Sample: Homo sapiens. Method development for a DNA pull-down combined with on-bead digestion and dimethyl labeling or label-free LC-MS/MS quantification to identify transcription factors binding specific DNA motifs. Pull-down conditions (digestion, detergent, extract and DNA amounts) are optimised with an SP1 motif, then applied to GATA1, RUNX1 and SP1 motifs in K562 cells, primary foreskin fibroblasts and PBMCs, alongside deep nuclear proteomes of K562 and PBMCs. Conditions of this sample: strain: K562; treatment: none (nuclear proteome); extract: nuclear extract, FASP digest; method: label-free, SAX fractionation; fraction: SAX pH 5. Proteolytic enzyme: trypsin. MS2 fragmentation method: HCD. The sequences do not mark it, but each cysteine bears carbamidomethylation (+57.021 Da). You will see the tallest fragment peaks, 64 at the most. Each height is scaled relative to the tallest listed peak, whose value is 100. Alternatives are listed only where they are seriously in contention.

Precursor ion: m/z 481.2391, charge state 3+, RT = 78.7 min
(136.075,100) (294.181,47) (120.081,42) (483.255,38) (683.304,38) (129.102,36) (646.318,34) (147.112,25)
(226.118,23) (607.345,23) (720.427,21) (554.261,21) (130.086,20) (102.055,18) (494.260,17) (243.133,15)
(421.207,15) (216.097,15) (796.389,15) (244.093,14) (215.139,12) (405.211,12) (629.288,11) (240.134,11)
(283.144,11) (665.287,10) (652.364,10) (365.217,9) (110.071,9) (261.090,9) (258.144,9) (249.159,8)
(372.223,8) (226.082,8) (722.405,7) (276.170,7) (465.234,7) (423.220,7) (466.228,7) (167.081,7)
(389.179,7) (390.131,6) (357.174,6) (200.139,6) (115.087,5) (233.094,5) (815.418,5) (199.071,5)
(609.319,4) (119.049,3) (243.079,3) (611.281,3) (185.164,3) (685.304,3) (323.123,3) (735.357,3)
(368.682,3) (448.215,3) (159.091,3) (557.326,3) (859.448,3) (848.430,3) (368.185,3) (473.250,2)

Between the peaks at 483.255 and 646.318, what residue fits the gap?
gap=163.063; residue=tyrosine (Y); residue mass=163.063

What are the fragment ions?
immonium E (102.055); immonium F (120.081); y_1-H2O+ (129.102); y_1-NH3+ (130.086); immonium Y (136.075); y_1+ (147.112); internal LE-CO (215.139); internal PQ (226.118); internal EM-CO (233.094); b_2-H2O+ (240.134); internal EM-H2O (243.079); internal LE (243.133); b_2+ (258.144); internal EM (261.090); y_2-H2O+ (276.170); y_2+ (294.181); internal PQY (389.179); internal EME (390.131); y_3-H2O+ (405.211); y_3+ (423.220); b_4-NH3+ (466.228); b_4+ (483.255); y_4+ (554.261); b_5-NH3+ (629.288); b_5+ (646.318); y_5-H2O+ (665.287); y_5+ (683.304); y_6+ (796.389)

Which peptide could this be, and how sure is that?
1. KEPQYLEMEFK [very high]